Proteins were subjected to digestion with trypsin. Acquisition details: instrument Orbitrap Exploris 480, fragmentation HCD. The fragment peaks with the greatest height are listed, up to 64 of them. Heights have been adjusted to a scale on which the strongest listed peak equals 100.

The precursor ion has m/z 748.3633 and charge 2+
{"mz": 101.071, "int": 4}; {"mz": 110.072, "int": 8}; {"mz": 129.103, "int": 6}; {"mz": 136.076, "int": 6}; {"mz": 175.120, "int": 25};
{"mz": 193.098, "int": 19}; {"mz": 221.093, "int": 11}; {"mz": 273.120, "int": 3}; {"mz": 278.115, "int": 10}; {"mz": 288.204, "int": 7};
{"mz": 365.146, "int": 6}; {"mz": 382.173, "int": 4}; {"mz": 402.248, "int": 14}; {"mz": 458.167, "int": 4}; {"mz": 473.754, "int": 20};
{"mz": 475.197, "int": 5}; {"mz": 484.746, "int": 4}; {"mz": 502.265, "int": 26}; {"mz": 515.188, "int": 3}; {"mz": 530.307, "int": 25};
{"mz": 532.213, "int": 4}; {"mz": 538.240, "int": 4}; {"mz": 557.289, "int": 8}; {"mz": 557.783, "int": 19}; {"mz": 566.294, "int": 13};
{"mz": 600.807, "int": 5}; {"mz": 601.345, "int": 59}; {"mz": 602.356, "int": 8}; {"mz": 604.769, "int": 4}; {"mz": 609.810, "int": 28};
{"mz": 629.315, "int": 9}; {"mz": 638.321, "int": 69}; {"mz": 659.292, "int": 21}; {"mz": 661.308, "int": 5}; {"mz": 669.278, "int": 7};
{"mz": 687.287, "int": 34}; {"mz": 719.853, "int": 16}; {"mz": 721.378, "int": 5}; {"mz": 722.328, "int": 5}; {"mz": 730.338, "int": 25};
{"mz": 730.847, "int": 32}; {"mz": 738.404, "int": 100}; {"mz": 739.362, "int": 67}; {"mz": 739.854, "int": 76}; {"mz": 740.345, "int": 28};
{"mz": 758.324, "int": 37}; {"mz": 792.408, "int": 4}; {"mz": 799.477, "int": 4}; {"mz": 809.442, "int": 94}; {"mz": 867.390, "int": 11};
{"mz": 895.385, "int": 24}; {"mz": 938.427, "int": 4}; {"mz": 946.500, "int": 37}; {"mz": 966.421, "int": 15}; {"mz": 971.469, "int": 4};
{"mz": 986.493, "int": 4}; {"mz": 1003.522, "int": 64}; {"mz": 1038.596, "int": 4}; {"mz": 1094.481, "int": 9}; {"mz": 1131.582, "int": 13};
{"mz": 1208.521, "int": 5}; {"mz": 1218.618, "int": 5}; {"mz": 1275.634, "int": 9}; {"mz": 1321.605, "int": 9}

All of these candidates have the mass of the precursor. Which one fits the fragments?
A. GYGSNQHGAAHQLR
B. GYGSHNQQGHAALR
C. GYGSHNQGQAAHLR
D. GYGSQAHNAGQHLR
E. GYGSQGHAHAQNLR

The answer is E.

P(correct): 99%
Assignments: y1 = 175.120 | y2 = 288.204 | y3 = 402.248 | y4 = 530.307 | y5 = 601.345 | y6 = 738.404 | y7 = 809.442 | y8 = 946.500 | y8^2 = 473.754 | y9 = 1003.522 | y9^2 = 502.265 | y10 = 1131.582 | y10^2 = 566.294 | y11 = 1218.618 | y11^2 = 609.810 | y12 = 1275.634 | y12^2 = 638.321 | y13^2 = 719.853 | b2 = 221.093 | b3 = 278.115 | b4 = 365.146 | b7 = 687.287 | b8 = 758.324 | b9 = 895.385 | b10 = 966.421 | b11 = 1094.481 | b12 = 1208.521 | b12^2 = 604.769 | b13 = 1321.605 | b13^2 = 661.308 | y6-17 = 721.378 | y7-17 = 792.408 | y9-17 = 986.493 | y10-17^2 = 557.783 | y11-18^2 = 600.807 | y12-18^2 = 629.315 | b5-18 = 475.197 | b6-18 = 532.213 | b7-18 = 669.278 | a2 = 193.098 | a7 = 659.292 | a9 = 867.390 | a10 = 938.427 | precursor-18^2 = 739.362 | precursor-17^2 = 739.854 | GSQ internal = 273.120 | imm. Q = 101.071 | imm. H = 110.072 | imm. Y = 136.076